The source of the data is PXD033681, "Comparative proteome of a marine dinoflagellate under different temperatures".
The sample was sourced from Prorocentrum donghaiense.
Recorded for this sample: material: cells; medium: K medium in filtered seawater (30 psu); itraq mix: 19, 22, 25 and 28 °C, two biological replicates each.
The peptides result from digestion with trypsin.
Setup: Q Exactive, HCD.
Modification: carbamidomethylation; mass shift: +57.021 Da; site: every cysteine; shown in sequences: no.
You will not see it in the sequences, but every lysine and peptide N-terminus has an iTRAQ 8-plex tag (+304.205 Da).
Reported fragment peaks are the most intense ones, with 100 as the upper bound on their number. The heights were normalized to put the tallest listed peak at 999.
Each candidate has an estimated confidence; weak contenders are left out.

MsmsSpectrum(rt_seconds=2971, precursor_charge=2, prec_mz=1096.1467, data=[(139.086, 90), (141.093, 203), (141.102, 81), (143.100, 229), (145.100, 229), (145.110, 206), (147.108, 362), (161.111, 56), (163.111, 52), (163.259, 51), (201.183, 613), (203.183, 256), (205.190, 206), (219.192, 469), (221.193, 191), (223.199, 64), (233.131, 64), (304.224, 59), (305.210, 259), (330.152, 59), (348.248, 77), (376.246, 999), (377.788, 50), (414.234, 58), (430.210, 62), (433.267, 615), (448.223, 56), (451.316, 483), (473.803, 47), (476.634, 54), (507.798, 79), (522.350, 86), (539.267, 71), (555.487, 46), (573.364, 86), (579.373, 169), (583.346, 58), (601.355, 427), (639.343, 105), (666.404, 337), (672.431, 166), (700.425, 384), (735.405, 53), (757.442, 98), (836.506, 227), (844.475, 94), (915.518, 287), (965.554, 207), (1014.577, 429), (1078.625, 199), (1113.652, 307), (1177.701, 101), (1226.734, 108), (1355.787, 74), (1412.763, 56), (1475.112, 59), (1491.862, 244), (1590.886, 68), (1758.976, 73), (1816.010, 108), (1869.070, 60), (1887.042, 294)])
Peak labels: 451.316 y1, 522.350 y2, 579.373 y3, 666.404 y4, 836.506 y6, 965.554 y7, 1078.625 y8, 1177.701 y9, 1491.862 y13, 1816.010 y17, 376.246 b1, 433.267 b2, 601.355 b4, 700.425 b5, 757.442 b6, 844.475 b7, 915.518 b8, 1014.577 b9, 1113.652 b10, 1226.734 b11, 1355.787 b12, 583.346 b4-H2O, 348.248 a1, 573.364 a4, 672.431 a5, 305.210 tag ion
Interpretation: AGPAVGSAVVIQ[Deamidated]GLSGAK
Estimated confidence: firm
Next best: n/a
Modified residues: deamidation on Q12
Elemental formula: C83[13C]14H167N25[15N]2O29
Theoretical neutral mass: 2190.2833 Da
Error: -2.1 ppm
Matched intensity: 58%
Cleavages seen: 15 of 17
Protein match: EF-hand domain-containing protein (PCOR1329_LOCUS65424, A0ABN9WA77)
Residues whose order the peaks leave open: P3-A4, G13-L14